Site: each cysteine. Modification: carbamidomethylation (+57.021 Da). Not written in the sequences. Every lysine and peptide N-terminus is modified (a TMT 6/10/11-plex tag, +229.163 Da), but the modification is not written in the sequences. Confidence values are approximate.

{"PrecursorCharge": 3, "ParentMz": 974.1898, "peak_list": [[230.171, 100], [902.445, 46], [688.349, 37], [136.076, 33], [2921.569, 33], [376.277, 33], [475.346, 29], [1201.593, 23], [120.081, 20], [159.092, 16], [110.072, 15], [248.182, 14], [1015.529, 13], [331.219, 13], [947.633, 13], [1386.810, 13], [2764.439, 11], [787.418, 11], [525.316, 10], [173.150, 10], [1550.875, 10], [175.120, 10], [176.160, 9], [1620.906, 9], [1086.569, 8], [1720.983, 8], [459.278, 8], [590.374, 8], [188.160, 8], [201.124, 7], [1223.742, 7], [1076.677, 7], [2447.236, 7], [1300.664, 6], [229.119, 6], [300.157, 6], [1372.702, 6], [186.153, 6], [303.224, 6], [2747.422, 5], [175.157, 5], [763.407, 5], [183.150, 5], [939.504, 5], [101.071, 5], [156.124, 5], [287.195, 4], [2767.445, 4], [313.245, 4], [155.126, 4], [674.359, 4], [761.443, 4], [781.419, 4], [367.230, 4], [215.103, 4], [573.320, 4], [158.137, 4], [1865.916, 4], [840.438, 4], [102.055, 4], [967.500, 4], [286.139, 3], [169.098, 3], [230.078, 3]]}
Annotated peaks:
y1 376.277
y2 475.346
y3 590.374
y4 947.633
y5 1076.677
y6 1223.742
y7 1386.810
y9 1620.906
b1 331.219
b2 459.278
b3 573.320
b4 688.349
b5 787.418
b6 902.445
b7 1015.529
b8 1086.569
b9 1201.593
b10 1300.664
a1 303.224
int DI-CO 201.124
int DV 215.103
int DI 229.119
int ND 230.078
int ADV 286.139
int DIA 300.157
imm(Q) 101.071
imm(E) 102.055
imm(F) 120.081
imm(Y) 136.076
whole tag 230.171
Interpretation: TQNDVDIADVAYYFEKDVK
Chance of being right: 99%
Alternative assignments: none
PTMs: only the fixed ones
Elemental formula: C124[13C]12H209N26[15N]3O41
Monoisotopic mass: 2919.5474 Da
Mass error: +0.0 ppm
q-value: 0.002
Source protein: Epithelial cell adhesion molecule (EPCAM, P16422)
Protein's organism: Homo sapiens
Residues the ladder does not order: A11-Y12

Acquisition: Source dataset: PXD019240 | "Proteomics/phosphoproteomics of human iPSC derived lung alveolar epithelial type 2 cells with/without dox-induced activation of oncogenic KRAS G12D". The sample analysed here came from Homo sapiens. Sample conditions: strain: iPSC line with NKX2-1 GFP and SFTPC tdTomato reporters; material: iPSC-derived alveolar epithelial type 2 cells; genotype: doxycycline-inducible KRAS G12D in AAVS1; extract: whole proteome; tmt mix: doxycycline vs vehicle. enzyme=trypsin. The data come from Q Exactive HF-X. Fragments with a clear isotope pattern were recalculated as singly charged ions.